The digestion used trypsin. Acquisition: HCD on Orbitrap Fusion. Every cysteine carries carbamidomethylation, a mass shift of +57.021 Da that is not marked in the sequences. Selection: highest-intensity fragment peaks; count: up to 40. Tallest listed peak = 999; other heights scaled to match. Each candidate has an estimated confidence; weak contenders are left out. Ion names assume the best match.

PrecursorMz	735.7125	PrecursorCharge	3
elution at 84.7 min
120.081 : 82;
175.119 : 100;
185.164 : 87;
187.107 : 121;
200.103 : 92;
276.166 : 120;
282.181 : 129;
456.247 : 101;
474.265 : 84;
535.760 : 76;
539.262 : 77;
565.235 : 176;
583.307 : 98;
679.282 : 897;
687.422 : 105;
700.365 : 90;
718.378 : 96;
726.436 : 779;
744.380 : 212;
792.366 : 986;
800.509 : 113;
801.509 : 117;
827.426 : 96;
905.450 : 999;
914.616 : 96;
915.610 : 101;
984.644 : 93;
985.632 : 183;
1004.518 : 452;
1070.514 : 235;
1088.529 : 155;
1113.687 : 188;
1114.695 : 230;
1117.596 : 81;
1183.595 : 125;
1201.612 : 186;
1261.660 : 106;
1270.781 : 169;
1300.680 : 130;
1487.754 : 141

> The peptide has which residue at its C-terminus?
R (arginine).

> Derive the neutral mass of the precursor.
Taking the proton mass 1.00728 off the m/z and then multiplying by 3 gives 2204.116 Da.

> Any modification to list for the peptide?
No, none.

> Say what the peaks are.
175.119: y1 +R
276.166: y2 +T
565.235: y4 +CE
679.282: y5 +N
792.366: y6 +L
905.450: y7 +I
1004.518: y8 +V
1117.596: y9 +L
1261.660: y11 +GS
1487.754: y13 +PE
744.380: y13++
187.107: b2 +VS
718.378: b7
1088.529: b11
1201.612: b12 +L
1300.680: b13 +V
282.181: b3-H2O
456.247: b5-H2O
700.365: b7-H2O
1070.514: b11-H2O
1183.595: b12-H2O
583.307: int(PEGSLV)
120.081: immonium F

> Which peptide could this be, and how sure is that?
VSLSSPFPEGSLVILNCETR, probability 99%

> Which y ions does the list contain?
y1, y2, y4, y5, y6, y7, y8, y9, y11 and y13.

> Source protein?
High affinity immunoglobulin gamma Fc receptor I (Fcgr1a, A0A0B4J2J0), residues 195 to 214 (other genes whose proteins hold it: 1).